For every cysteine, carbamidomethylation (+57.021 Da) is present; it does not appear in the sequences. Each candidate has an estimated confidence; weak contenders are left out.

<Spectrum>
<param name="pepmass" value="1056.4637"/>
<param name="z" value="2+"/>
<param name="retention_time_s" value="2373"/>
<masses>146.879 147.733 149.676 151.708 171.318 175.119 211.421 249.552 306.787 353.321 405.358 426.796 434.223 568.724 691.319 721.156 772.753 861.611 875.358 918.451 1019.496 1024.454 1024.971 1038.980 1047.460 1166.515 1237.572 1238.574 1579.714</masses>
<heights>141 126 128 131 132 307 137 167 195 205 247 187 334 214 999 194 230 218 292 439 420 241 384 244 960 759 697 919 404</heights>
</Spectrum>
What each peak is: y1 +R at 175.119 | y3 +QM at 434.223 | y5 +QE at 691.319 | y8 +GAV at 918.451 | y9 +T at 1019.496 | y11 +AM[Oxidation] at 1237.572 | y15 at 1579.714 | b10 at 875.358 | precursor-H2O++ at 1047.460 | y11 isotope at 1238.574
Proposed peptide: SGEMGAGDGLAM[Oxidation]TGAVQEQMR [strong]
Modified residues: oxidation on M12
Explained intensity: 57%
Backbone bonds with an ion: 7 of 20
Residues whose order the peaks leave open: S1-A6, G7-L10, A11-M12, G14-V16, Q17-E18, Q19-M20

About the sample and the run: Organism(s): Homo sapiens. Peptide fragmentation: HCD.